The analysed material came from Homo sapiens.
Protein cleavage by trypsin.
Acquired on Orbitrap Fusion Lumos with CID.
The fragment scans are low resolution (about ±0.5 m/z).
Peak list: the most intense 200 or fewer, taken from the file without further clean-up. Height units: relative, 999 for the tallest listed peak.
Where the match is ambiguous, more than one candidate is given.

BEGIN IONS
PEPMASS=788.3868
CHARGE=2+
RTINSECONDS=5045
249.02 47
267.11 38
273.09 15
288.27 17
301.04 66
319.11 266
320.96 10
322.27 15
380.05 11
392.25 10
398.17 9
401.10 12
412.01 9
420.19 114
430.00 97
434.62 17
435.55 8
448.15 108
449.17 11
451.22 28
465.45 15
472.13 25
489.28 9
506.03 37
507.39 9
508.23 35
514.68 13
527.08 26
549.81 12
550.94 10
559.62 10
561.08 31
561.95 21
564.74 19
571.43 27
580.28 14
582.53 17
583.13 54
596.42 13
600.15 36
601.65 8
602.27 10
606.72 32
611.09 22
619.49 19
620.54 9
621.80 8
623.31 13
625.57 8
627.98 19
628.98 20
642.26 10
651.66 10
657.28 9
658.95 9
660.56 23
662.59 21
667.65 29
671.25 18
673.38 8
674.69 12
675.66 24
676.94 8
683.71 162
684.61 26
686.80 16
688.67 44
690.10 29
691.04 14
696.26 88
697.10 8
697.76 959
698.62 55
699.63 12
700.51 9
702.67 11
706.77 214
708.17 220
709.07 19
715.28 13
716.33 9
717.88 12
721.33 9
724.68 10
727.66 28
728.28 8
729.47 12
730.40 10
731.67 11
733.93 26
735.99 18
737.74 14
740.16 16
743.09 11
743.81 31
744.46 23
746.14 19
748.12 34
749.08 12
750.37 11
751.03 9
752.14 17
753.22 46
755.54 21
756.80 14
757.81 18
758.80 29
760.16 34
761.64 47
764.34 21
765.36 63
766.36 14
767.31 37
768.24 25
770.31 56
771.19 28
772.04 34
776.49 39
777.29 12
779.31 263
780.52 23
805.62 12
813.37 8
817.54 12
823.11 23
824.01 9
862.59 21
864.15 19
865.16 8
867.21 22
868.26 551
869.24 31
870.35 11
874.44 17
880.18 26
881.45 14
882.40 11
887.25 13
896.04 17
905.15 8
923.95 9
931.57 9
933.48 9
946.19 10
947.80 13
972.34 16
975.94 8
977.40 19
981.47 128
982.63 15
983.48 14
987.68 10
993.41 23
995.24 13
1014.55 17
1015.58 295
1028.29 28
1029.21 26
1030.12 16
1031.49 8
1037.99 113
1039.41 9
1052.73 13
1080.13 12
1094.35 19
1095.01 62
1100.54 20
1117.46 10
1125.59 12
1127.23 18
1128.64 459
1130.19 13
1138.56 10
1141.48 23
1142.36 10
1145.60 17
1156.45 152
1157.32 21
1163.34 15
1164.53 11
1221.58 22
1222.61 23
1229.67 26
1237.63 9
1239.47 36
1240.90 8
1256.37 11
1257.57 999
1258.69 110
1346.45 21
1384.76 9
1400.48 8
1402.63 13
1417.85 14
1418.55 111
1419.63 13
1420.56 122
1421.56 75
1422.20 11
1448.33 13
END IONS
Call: (tmtpro)-DYLGDFIEHY
Estimated confidence: very high
Not ruled out: none
Chemical formula: C68[13C]7H103N13[15N]2O22
Theoretical neutral mass: 1574.7578 Da
Mass error: +0.8 ppm
Share of listed intensity explained: 56%
Backbone bonds with an ion: 9 of 9
Source protein: Transcriptional activator protein Pur-alpha (PURA, Q00577)
Protein positions: 112-121
Observed mass: 1574.759 Da
Termini: one end was not made by the enzyme
Annotation: b8 1257.57, b9++ 697.76, b5 868.26, b7 1128.64, b6 1015.58, y2 319.11, parent-H2O++ 779.31, y5 708.17, y9 1156.45, b1 420.19, b8 iso1 1258.69, y3 448.15, y3-H2O 430.00, b3 696.26, y2-H2O 301.04, b2 583.13, b4 753.22, b8-H2O 1239.47, y4 561.08, b5 iso1 869.24, y8 993.41, y9 iso1 1157.32, y5 iso1 709.07, y3 iso1 449.17, b3 iso1 697.10